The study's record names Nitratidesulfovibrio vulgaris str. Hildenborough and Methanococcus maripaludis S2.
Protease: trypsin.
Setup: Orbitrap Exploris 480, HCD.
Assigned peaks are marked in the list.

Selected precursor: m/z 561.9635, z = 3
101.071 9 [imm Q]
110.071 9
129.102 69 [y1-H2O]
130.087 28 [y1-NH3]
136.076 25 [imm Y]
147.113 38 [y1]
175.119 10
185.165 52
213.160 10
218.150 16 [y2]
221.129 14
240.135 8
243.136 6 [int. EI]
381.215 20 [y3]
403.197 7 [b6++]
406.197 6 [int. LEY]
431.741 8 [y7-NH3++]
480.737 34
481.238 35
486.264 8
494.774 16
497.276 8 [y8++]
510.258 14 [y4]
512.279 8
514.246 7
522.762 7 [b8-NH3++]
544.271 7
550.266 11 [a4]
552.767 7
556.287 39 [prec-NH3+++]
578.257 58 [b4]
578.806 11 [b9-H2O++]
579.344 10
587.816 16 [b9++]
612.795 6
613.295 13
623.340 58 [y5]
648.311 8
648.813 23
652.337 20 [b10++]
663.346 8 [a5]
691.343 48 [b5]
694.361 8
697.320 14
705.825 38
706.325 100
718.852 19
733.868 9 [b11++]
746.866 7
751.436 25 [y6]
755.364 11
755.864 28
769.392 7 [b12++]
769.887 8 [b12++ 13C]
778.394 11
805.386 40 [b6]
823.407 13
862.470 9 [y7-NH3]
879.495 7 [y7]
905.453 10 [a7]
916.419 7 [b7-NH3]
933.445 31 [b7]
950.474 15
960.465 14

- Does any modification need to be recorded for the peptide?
  None to report.

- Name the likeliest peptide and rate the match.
    YREEINQKLEYAK (99%)

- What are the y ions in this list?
  y1, y2, y3, y4, y5, y6, y7 and y8.

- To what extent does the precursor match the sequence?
  Compared with the calculated m/z (561.9615), the error amounts to +3.5 ppm.

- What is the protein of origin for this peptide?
  protein adenylyltransferase (MMP0530, Q6LZU3, Methanococcus maripaludis), residues 139 to 151.

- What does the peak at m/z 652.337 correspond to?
  m/z 652.337 is b10++: the first 10 residues (YREEINQKLE), charge 2+.